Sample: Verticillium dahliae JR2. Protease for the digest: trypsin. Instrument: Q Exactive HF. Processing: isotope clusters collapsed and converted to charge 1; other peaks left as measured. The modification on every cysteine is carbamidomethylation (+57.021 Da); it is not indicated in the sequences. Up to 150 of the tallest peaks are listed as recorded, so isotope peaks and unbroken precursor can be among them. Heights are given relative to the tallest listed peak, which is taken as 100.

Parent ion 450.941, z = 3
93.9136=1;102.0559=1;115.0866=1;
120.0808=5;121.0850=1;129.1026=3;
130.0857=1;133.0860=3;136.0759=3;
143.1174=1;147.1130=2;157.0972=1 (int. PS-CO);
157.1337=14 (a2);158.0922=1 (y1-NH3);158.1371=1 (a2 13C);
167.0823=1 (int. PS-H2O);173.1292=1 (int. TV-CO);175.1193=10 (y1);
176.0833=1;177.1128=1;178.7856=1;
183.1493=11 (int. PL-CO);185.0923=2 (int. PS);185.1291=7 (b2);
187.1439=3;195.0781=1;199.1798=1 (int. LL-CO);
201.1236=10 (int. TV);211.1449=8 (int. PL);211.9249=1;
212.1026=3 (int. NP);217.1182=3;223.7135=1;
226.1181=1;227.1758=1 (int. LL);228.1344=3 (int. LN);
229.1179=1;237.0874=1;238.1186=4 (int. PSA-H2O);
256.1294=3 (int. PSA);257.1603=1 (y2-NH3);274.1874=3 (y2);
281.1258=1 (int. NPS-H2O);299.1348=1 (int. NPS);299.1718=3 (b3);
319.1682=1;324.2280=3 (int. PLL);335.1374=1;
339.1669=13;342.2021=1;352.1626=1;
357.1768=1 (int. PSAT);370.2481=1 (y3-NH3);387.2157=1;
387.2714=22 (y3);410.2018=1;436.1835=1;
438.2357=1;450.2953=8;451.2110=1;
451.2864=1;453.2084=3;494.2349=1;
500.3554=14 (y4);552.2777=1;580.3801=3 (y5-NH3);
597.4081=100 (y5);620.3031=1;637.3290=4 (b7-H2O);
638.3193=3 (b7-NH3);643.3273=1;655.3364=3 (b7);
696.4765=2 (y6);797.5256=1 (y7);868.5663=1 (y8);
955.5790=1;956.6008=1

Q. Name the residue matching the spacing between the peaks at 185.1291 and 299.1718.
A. Between the peaks lies a gap of 114.0427, matching asparagine (N), for which the residue mass is 114.0429.

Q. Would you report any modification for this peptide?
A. No modification to report.

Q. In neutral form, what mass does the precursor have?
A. Evaluating 3 × (m/z − 1.00728) gives 1349.801 Da.

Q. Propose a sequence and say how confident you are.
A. ALNPSATVPLLVR
Probability correct: 99%
Alternatives: -

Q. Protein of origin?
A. Maleylacetoacetate isomerase (BJF96_g5659, A0A2J8C1H7), residues 51 to 63.

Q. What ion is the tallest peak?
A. Assignment for m/z 597.4081: y5, i.e. the last 5 residues (PLLVR), charge 1+.